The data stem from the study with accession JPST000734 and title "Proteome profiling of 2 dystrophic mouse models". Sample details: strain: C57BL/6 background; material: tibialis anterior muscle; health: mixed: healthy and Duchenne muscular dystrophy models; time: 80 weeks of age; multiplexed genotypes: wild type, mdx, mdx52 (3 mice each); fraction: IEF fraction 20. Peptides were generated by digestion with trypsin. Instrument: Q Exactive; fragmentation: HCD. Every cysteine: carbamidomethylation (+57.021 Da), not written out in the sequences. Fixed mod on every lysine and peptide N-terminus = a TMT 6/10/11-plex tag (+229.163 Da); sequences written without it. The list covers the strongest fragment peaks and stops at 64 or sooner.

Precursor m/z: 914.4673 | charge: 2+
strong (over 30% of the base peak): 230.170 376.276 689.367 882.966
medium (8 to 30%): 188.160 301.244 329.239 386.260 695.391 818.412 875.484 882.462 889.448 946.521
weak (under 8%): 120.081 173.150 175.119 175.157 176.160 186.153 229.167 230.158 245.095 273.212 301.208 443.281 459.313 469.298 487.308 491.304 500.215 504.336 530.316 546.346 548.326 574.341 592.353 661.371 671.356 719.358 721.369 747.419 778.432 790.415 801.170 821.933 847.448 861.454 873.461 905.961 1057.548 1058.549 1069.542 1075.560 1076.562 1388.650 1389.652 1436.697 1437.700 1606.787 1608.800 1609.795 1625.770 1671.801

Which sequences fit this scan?
#1 VGTSDEAPM[Oxidation]FGDK (0.99)

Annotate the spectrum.
immonium F at 120.081 | cleaved tag at 230.170 | int PM[Oxidation] at 245.095 | a1 at 301.244 | b1 at 329.239 | y1 at 376.276 | b2 at 386.260 | a3 at 459.313 | b3-H2O at 469.298 | b3 at 487.308 | y2 at 491.304 | y3-H2O at 530.316 | a4 at 546.346 | y3 at 548.326 | b4 at 574.341 | a5 at 661.371 | b5-H2O at 671.356 | b5 at 689.367 | y4 at 695.391 | y5-CH4SO at 778.432 | a6 at 790.415 | b6 at 818.412 | a7 at 861.454 | y6-CH4SO at 875.484 | precursor-CH4SO 2+ at 882.462 | precursor-CH4SO 2+ isotope at 882.966 | b7 at 889.448 | y7-CH4SO at 946.521 | b9-CH4SO at 1069.542 | y8-CH4SO at 1075.560 | b12-CH4SO at 1388.650 | b12-CH4SO isotope at 1389.652

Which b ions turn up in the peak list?
b1, b2, b3, b4, b5, b6 and b7.

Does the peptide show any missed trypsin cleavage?
No missed sites.